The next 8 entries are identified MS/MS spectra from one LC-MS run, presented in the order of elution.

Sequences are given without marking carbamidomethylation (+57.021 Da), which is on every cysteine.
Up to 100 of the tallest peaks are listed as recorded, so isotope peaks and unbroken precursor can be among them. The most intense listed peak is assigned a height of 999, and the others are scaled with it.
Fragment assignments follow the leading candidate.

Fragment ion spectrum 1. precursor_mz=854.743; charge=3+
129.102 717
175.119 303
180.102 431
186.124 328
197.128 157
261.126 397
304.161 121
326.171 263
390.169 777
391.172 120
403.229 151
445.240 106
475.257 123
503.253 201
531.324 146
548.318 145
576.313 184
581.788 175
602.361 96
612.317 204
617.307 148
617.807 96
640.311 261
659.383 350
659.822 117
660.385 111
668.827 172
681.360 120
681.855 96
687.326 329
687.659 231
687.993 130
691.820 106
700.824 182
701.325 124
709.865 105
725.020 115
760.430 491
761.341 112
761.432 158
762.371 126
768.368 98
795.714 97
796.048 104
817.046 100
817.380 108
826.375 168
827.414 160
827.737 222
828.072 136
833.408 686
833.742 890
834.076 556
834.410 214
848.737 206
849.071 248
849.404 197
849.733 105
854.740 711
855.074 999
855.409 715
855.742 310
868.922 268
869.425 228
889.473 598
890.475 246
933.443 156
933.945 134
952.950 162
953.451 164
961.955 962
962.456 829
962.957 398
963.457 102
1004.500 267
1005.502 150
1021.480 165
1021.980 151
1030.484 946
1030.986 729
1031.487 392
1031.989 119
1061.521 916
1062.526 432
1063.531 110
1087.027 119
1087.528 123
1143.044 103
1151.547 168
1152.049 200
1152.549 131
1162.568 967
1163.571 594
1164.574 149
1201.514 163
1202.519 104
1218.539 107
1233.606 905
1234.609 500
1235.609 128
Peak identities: 175.12 y1 | 186.12 GK internal | 197.13 b2-64 | 261.13 b2 | 304.16 y2 | 326.17 b3-64 | 390.17 b3 | 391.17 b3 M+1 | 403.23 y3 | 445.24 y8^2+ | 475.26 a4 | 503.25 b4 | 531.32 y4 | 576.31 b5-64 | 581.79 y11^2+ | 602.36 y5 | 612.32 a5 | 617.31 y12^2+ | 617.81 y12^2+ M+1 | 640.31 b5 | 659.38 y6 | 660.39 y6 M+1 | 681.36 y13^2+ | 691.82 b14-18^2+ | 700.82 b14^2+ | 701.33 b14^2+ M+1 | 709.87 y14^2+ | 725.02 y22^3+ | 760.43 y7 | 761.43 y7 M+1 | 817.05 y24^3+ | 817.38 y24^3+ M+1 | 826.38 b7 | 833.41 parent-64^3+ | 833.74 parent-64^3+ M+1 | 834.08 parent-64^3+ M+2 | 834.41 parent-64^3+ M+3 | 848.74 parent-18^3+ | 849.07 parent-18^3+ M+1 | 849.40 parent-18^3+ M+2 | 849.73 parent-18^3+ M+3 | 854.74 parent^3+ | 855.07 parent^3+ M+1 | 855.41 parent^3+ M+2 | 855.74 parent^3+ M+3 | 868.92 y18^2+ | 869.43 y18^2+ M+1 | 889.47 y8 | 890.48 y8 M+1 | 933.44 y19^2+ | 933.95 y19^2+ M+1 | 952.95 y20-18^2+ | 953.45 y20-18^2+ M+1 | 961.96 y20^2+ | 962.46 y20^2+ M+1 | 962.96 y20^2+ M+2 | 963.46 y20^2+ M+3 | 1004.50 y9 | 1005.50 y9 M+1 | 1021.48 y21-18^2+ | 1021.98 y21-18^2+ M+1 | 1030.48 y21^2+ | 1030.99 y21^2+ M+1 | 1031.49 y21^2+ M+2 | 1031.99 y21^2+ M+3 | 1061.52 y10 | 1062.53 y10 M+1 | 1063.53 y10 M+2 | 1087.03 y22^2+ | 1087.53 y22^2+ M+1 | 1143.04 y23-17^2+ | 1151.55 y23^2+ | 1152.05 y23^2+ M+1 | 1152.55 y23^2+ M+2 | 1162.57 y11 | 1163.57 y11 M+1 | 1164.57 y11 M+2 | 1201.51 b12 | 1202.52 b12 M+1 | 1233.61 y12 | 1234.61 y12 M+1 | 1235.61 y12 M+2
Possible sequences: {"LM[+15.9949]ELHGEGSSSGKATGDETGAKVER": "99%"}
Formula: C103H172N32O42S; Observed mass: 2561.207 Da

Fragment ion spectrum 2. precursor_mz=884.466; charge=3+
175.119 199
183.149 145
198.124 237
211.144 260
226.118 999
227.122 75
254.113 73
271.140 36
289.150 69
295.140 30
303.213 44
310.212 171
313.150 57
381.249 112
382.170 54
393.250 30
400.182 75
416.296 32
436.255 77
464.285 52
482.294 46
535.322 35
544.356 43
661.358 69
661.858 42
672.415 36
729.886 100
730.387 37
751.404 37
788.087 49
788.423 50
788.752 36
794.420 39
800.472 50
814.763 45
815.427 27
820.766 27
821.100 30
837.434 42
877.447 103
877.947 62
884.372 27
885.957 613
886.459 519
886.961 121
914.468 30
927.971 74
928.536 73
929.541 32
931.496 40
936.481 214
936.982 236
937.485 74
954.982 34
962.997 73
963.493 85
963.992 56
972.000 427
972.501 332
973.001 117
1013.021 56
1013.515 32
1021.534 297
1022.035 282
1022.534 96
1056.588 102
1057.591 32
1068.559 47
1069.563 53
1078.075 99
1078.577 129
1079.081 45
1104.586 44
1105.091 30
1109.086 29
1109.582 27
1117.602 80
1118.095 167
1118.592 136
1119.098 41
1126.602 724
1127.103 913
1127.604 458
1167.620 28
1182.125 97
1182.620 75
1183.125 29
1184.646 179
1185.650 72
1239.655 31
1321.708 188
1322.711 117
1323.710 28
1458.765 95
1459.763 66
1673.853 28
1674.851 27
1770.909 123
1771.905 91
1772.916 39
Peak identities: 175.12 y1 | 183.15 PL-28 internal | 198.12 PQ-28 internal | 211.14 PL internal | 226.12 PQ internal | 227.12 PQ internal M+1 | 254.11 b3-18 | 295.14 SPQ-18 internal | 303.21 y2 | 310.21 PLV internal | 313.15 SPQ internal | 381.25 PLVA internal | 382.17 b4-18 | 400.18 b4 | 416.30 y3 | 436.26 PQPL internal | 482.29 PLVAT internal | 535.32 PQPLV internal | 544.36 y4 | 661.36 y10^2+ | 661.86 y10^2+ M+1 | 672.42 y5 | 729.89 y11^2+ | 730.39 y11^2+ M+1 | 800.47 y6 | 837.43 y13^2+ | 877.45 y14-17^2+ | 877.95 y14-17^2+ M+1 | 927.97 y15-17^2+ | 928.54 y7 | 929.54 y7 M+1 | 936.48 y15^2+ | 936.98 y15^2+ M+1 | 937.49 y15^2+ M+2 | 963.00 y16-18^2+ | 963.49 y16-18^2+ M+1 | 963.99 y16-18^2+ M+2 | 972.00 y16^2+ | 972.50 y16^2+ M+1 | 973.00 y16^2+ M+2 | 1013.02 y17-17^2+ | 1013.52 y17-17^2+ M+1 | 1021.53 y17^2+ | 1022.04 y17^2+ M+1 | 1022.53 y17^2+ M+2 | 1056.59 y8 | 1057.59 y8 M+1 | 1069.56 y18-17^2+ | 1078.08 y18^2+ | 1078.58 y18^2+ M+1 | 1079.08 y18^2+ M+2 | 1117.60 y19-18^2+ | 1118.10 y19-17^2+ | 1118.59 y19-17^2+ M+1 | 1119.10 y19-17^2+ M+2 | 1126.60 y19^2+ | 1127.10 y19^2+ M+1 | 1127.60 y19^2+ M+2 | 1167.62 y9-17 | 1182.13 y20-17^2+ | 1182.62 y20-17^2+ M+1 | 1183.13 y20-17^2+ M+2 | 1184.65 y9 | 1185.65 y9 M+1 | 1321.71 y10 | 1322.71 y10 M+1 | 1323.71 y10 M+2 | 1458.77 y11 | 1459.76 y11 M+1 | 1673.85 y13 | 1674.85 y13 M+1 | 1770.91 y14 | 1771.91 y14 M+1 | 1772.92 y14 M+2
Possible sequences: {"SSPQPLVATPSQHHQQQQQQIKR": "99%"}
Formula: C112H183N39O36; Observed mass: 2650.376 Da

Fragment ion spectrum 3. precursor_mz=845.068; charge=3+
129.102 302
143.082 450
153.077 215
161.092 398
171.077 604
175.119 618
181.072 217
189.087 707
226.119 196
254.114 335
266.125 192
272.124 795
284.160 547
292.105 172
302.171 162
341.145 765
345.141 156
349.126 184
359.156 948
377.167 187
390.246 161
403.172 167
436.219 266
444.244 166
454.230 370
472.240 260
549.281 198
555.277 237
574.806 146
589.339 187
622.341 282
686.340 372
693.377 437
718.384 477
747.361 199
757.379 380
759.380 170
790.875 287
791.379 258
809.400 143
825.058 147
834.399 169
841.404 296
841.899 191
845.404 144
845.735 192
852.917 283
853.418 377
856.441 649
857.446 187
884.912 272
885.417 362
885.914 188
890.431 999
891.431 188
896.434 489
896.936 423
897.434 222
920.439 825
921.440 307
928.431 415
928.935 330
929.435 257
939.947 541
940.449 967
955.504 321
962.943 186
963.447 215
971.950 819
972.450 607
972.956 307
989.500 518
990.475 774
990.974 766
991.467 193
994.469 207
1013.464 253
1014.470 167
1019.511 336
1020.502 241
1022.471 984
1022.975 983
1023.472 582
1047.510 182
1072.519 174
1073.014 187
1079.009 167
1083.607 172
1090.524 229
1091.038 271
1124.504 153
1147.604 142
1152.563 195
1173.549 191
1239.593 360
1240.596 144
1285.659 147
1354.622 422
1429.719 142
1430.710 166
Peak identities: 161.09 a2 | 171.08 b2-18 | 175.12 y1 | 189.09 b2 | 272.12 b3-18 | 284.16 TSL-18 internal | 302.17 TSL internal | 359.16 b4-18 | 377.17 b4 | 472.24 b5-18 | 549.28 y4 | 622.34 y5-64 | 686.34 y5 | 693.38 y6-64 | 747.36 y13^2+ | 757.38 y6 | 790.88 y14^2+ | 791.38 y14^2+ M+1 | 809.40 y15-64^2+ | 841.40 y15^2+ | 841.90 y15^2+ M+1 | 852.92 y16-64^2+ | 853.42 y16-64^2+ M+1 | 856.44 y7-64 | 857.45 y7-64 M+1 | 884.91 y16^2+ | 885.42 y16^2+ M+1 | 885.91 y16^2+ M+2 | 896.43 y17-64^2+ | 896.94 y17-64^2+ M+1 | 897.43 y17-64^2+ M+2 | 920.44 y7 | 921.44 y7 M+1 | 928.43 y17^2+ | 928.94 y17^2+ M+1 | 929.44 y17^2+ M+2 | 939.95 y18-64^2+ | 940.45 y18-64^2+ M+1 | 955.50 y8-64 | 962.94 y18-18^2+ | 963.45 y18-18^2+ M+1 | 971.95 y18^2+ | 972.45 y18^2+ M+1 | 972.96 y18^2+ M+2 | 990.48 y19-64^2+ | 990.97 y19-64^2+ M+1 | 991.47 y19-64^2+ M+2 | 1013.46 y19-18^2+ | 1019.51 y8 | 1022.47 y19^2+ | 1022.98 y19^2+ M+1 | 1023.47 y19^2+ M+2 | 1079.01 y20^2+ | 1083.61 y9-64 | 1147.60 y9 | 1285.66 y11-64 | 1429.72 y13-64 | 1430.71 y13-64 M+1
Possible sequences: {"STTSLTSSSTSGSSDKVYAHQM[+15.9949]VR": "99%"}
Formula: C102H169N31O42S; Observed mass: 2532.182 Da

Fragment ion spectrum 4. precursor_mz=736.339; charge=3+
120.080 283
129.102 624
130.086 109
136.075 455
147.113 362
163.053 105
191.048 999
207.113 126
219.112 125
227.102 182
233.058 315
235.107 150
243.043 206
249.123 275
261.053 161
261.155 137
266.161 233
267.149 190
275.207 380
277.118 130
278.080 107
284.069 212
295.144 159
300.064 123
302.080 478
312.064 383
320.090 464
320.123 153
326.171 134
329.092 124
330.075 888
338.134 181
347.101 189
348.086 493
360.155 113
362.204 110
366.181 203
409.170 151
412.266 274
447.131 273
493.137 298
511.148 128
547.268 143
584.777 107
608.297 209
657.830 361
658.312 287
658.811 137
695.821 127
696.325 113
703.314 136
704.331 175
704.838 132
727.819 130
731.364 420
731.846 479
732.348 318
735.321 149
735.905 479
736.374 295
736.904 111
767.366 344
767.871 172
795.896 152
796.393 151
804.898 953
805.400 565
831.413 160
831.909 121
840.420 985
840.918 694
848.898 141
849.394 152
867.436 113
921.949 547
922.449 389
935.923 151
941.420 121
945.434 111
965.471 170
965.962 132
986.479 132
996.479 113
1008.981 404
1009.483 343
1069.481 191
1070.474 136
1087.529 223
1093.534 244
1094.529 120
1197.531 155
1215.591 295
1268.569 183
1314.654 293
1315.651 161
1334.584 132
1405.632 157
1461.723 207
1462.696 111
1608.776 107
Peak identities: 120.08 immonium F | 129.10 y1-18 | 130.09 y1-17 | 136.08 immonium Y | 147.11 y1 | 163.05 a1 | 191.05 b1 | 207.11 YA-28 internal | 219.11 AF internal | 235.11 YA internal | 266.16 HK internal | 267.15 FF-28 internal | 275.21 y2 | 278.08 b2 | 295.14 FF internal | 320.12 SSY-18 internal | 338.13 SSY internal | 347.10 b3-18 | 366.18 AFF internal | 409.17 SSYA internal | 412.27 y3 | 608.30 y9^2+ | 657.83 y10^2+ | 731.36 y11^2+ | 795.90 y12-18^2+ | 796.39 y12-18^2+ M+1 | 804.90 y12^2+ | 805.40 y12^2+ M+1 | 831.41 y13-18^2+ | 831.91 y13-18^2+ M+1 | 840.42 y13^2+ | 840.92 y13^2+ M+1 | 921.95 y14^2+ | 922.45 y14^2+ M+1 | 965.47 y15^2+ | 986.48 y7 | 1008.98 y16^2+ | 1009.48 y16^2+ M+1 | 1087.53 y8 | 1215.59 y9 | 1314.65 y10 | 1315.65 y10 M+1 | 1461.72 y11
Possible sequences: {"[+43.0058]-M[+15.9949]SSYAFFVQTCREEHKK": "99%"}
Formula: C95H143N27O30S2; Observed mass: 2205.995 Da

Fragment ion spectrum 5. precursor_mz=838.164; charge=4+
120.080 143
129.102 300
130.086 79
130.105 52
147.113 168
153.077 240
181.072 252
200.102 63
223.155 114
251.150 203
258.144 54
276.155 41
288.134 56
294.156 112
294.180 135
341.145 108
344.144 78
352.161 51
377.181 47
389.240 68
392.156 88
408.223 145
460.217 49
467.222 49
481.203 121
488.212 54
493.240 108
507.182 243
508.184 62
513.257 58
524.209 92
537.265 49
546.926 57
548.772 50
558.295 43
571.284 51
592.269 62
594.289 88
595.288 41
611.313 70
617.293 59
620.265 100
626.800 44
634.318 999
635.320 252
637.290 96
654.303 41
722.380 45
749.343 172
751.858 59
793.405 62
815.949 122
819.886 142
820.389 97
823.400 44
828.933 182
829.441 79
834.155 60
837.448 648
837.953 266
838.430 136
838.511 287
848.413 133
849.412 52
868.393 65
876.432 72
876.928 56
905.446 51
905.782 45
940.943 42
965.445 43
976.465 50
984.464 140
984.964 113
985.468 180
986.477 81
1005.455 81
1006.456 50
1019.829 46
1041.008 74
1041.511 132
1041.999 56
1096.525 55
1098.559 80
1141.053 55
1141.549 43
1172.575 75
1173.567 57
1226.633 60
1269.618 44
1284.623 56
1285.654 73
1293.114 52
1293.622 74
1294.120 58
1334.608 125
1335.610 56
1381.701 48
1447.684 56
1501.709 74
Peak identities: 120.08 immonium F | 129.10 y1-18 | 130.09 y1-17 | 130.11 y1-18 M+1 | 147.11 y1 | 153.08 a1 | 181.07 b1 | 200.10 AQ internal | 223.16 LH-28 internal | 251.15 LH internal | 294.16 b2 | 294.18 y2 | 341.15 PEN internal | 344.14 LDD internal | 352.16 HVD internal | 377.18 GTFA internal | 408.22 y3 | 467.22 SELH internal | 488.21 PENF internal | 493.24 y8^2+ | 524.21 b4 | 537.27 y4 | 546.93 y13^3+ | 571.28 b10^2+ | 617.29 y5-17 | 626.80 b11-17^2+ | 634.32 y5 | 635.32 y5 M+1 | 637.29 b5 | 749.34 y6 | 819.89 y13^2+ | 820.39 y13^2+ M+1 | 848.41 y7 | 849.41 y7 M+1 | 876.43 y14^2+ | 876.93 y14^2+ M+1 | 905.45 b8-18 | 940.94 y15^2+ | 984.46 y16^2+ | 984.96 y16^2+ M+1 | 985.47 y8 | 986.48 y8 M+1 | 1041.01 y17^2+ | 1041.51 y17^2+ M+1 | 1096.53 y18-17^2+ | 1098.56 y9 | 1269.62 b11 | 1293.11 y22^2+ | 1293.62 y22^2+ M+1 | 1294.12 y22^2+ M+2 | 1501.71 y12
Possible sequences: {"[+43.0058]-HLDDLKGTFAQLSELHCDKLHVDPENFK": "99%"}
Formula: C147H225N41O47S; Observed mass: 3348.627 Da

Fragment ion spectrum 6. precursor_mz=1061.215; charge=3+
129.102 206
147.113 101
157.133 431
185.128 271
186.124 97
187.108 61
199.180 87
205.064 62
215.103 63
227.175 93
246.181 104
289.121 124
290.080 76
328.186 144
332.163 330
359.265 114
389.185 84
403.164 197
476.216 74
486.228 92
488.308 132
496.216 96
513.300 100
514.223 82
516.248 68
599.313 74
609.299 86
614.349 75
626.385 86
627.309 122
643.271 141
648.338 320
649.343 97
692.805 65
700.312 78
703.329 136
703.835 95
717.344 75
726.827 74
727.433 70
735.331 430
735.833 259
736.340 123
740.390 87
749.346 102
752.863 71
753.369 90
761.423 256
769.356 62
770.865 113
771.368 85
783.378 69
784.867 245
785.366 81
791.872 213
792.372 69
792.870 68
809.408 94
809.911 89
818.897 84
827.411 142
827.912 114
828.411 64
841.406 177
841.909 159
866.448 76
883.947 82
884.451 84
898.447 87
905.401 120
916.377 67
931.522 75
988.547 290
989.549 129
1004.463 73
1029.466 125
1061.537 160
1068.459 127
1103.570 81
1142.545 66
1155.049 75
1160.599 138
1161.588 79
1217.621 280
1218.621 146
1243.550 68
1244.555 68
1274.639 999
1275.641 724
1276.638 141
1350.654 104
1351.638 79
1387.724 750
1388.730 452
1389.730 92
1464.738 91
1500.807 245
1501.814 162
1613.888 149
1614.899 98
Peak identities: 129.10 y1-18 | 147.11 y1 | 157.13 a2 | 185.13 b2 | 186.12 GK internal | 187.11 DV-28 internal | 199.18 LI-28 internal | 205.06 M[+15.9949]G internal | 215.10 DV internal | 227.18 LI internal | 246.18 y2 | 290.08 CE internal | 328.19 DVL internal | 332.16 b3 | 359.27 y3 | 389.19 b4 | 403.16 LCE internal | 476.22 b5 | 488.31 y4 | 516.25 ILCE internal | 648.34 y5 | 649.34 y5 M+1 | 735.33 b14^2+ | 735.83 b14^2+ M+1 | 736.34 b14^2+ M+2 | 761.42 y6 | 784.87 b15^2+ | 785.37 b15^2+ M+1 | 841.41 b16^2+ | 841.91 b16^2+ M+1 | 905.40 b9 | 931.52 y8 | 988.55 y9 | 989.55 y9 M+1 | 1004.46 b10-64 | 1068.46 b10 | 1103.57 y10 | 1160.60 y11 | 1217.62 y12 | 1218.62 y12 M+1 | 1274.64 y13 | 1275.64 y13 M+1 | 1276.64 y13 M+2 | 1387.72 y14 | 1388.73 y14 M+1 | 1389.73 y14 M+2 | 1500.81 y15 | 1501.81 y15 M+1 | 1613.89 y16 | 1614.90 y16 M+1
Possible sequences: {"AIM[+15.9949]GSGKEDYTGKDVLILGGGDGGILCEIVK": "99%"}
Formula: C137H229N35O47S2; Observed mass: 3180.623 Da

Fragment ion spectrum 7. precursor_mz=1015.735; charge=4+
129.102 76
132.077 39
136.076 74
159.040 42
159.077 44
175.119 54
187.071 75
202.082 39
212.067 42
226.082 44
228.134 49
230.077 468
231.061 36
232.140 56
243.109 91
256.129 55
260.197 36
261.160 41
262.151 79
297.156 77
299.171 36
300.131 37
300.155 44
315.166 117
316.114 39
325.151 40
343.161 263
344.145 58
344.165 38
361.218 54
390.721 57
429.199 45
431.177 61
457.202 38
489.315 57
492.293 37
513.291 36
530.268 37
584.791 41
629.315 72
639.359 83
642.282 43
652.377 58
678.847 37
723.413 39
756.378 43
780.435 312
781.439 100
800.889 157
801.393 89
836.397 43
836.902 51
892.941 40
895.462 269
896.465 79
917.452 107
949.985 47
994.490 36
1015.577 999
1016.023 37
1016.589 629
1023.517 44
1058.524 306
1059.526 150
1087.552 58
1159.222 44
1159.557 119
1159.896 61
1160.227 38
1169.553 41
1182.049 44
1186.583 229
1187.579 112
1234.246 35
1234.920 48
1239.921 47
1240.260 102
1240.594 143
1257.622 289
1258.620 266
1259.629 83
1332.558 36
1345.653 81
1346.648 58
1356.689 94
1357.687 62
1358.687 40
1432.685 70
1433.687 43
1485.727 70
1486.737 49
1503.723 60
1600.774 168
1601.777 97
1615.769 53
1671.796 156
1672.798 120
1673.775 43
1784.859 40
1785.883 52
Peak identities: 136.08 immonium Y | 159.04 b1 | 159.08 GE-28 internal | 175.12 y1 | 187.07 GE internal | 202.08 a2 | 212.07 b2-18 | 228.13 IN internal | 230.08 b2 | 243.11 NQ internal | 261.16 FL internal | 262.15 y2 | 299.17 AIN internal | 300.13 NQG internal | 300.16 LGE internal | 315.17 a3 | 316.11 GEE internal | 325.15 b3-18 | 343.16 b3 | 344.17 b3 M+1 | 361.22 y3 | 390.72 y7^2+ | 429.20 LGEE internal | 457.20 b4 | 489.32 y4 | 584.79 y10-18^2+ | 629.32 y11^2+ | 642.28 b6 | 652.38 y5 | 678.85 y12^2+ | 723.41 y6 | 780.44 y7 | 781.44 y7 M+1 | 836.40 y15^2+ | 836.90 y15^2+ M+1 | 892.94 y16^2+ | 895.46 y8 | 896.47 y8 M+1 | 1058.52 y9 | 1059.53 y9 M+1 | 1159.22 y30^3+ | 1159.56 y30^3+ M+1 | 1159.90 y30^3+ M+2 | 1160.23 y30^3+ M+3 | 1169.55 y10-17 | 1186.58 y10 | 1187.58 y10 M+1 | 1239.92 y32^3+ | 1240.26 y32^3+ M+1 | 1240.59 y32^3+ M+2 | 1257.62 y11 | 1258.62 y11 M+1 | 1259.63 y11 M+2 | 1356.69 y12 | 1357.69 y12 M+1 | 1358.69 y12 M+2 | 1485.73 y13 | 1486.74 y13 M+1 | 1671.80 y15 | 1672.80 y15 M+1
Possible sequences: {"[+43.0058]-DAINQGMDEELERDEKVFLLGEEVAQYDGAYKVSR": "99%"}
Formula: C174H271N47O63S; Observed mass: 4058.911 Da

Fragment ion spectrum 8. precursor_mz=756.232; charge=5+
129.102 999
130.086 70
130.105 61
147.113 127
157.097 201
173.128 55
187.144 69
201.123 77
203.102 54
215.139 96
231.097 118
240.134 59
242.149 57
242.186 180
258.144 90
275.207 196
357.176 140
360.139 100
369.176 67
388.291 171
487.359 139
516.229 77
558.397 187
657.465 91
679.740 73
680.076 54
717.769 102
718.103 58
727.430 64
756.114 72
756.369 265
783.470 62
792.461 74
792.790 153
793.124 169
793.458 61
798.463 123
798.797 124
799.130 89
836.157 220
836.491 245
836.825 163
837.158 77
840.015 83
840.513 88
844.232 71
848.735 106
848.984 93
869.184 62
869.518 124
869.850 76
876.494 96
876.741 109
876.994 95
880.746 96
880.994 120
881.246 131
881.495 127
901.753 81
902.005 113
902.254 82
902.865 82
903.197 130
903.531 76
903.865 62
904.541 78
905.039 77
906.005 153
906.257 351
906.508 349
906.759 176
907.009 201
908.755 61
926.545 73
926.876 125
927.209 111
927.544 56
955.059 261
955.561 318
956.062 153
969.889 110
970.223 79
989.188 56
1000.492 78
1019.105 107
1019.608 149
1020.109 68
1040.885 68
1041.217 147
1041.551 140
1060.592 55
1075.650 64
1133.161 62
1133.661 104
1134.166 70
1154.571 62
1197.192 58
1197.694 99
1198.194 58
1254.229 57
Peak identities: 129.10 a1 | 130.09 y1-17 | 130.11 a1 M+1 | 147.11 y1 | 157.10 b1 | 173.13 TV-28 internal | 201.12 TV internal | 203.10 TE-28 internal | 231.10 TE internal | 240.13 b2-18 | 242.15 IQ internal | 242.19 LK internal | 258.14 b2 | 275.21 y2 | 357.18 ELN internal | 360.14 TEE internal | 369.18 b3-18 | 388.29 y3 | 487.36 y4 | 516.23 b4 | 558.40 y5 | 657.47 y6 | 679.74 y18^3+ | 680.08 y18^3+ M+1 | 783.47 y14^2+ | 798.46 y21^3+ | 798.80 y21^3+ M+1 | 799.13 y21^3+ M+2 | 836.16 y22^3+ | 836.49 y22^3+ M+1 | 836.83 y22^3+ M+2 | 837.16 y22^3+ M+3 | 840.02 y15^2+ | 840.51 y15^2+ M+1 | 869.18 y23^3+ | 869.52 y23^3+ M+1 | 869.85 y23^3+ M+2 | 902.87 y24^3+ | 903.20 y24^3+ M+1 | 903.53 y24^3+ M+2 | 903.87 y24^3+ M+3 | 904.54 y16^2+ | 905.04 y16^2+ M+1 | 926.55 y25^3+ | 926.88 y25^3+ M+1 | 927.21 y25^3+ M+2 | 927.54 y25^3+ M+3 | 955.06 y17^2+ | 955.56 y17^2+ M+1 | 956.06 y17^2+ M+2 | 1000.49 b8 | 1019.11 y18^2+ | 1019.61 y18^2+ M+1 | 1020.11 y18^2+ M+2 | 1040.89 b27^3+ | 1041.22 b27^3+ M+1 | 1041.55 b27^3+ M+2 | 1075.65 y19^2+ | 1133.16 y20^2+ | 1133.66 y20^2+ M+1 | 1134.17 y20^2+ M+2 | 1154.57 b10-18 | 1197.19 y21^2+ | 1197.69 y21^2+ M+1 | 1198.19 y21^2+ M+2
Possible sequences: {"[+43.0058]-LTEELNKEATVIQDLKTELLQRPGIEDVAVLKK": "99%"}
Formula: C166H286N44O55; Observed mass: 3776.124 Da

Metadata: Species: Homo sapiens. Recorded for this sample: clinical group: histologically normal; time: fetal; material: testis; extract: basic reversed-phase peptide fractionation; method: basic reversed-phase fractionation, LTQ Orbitrap Elite; fraction: 23. The protease here was trypsin. Ions fragmented via HCD.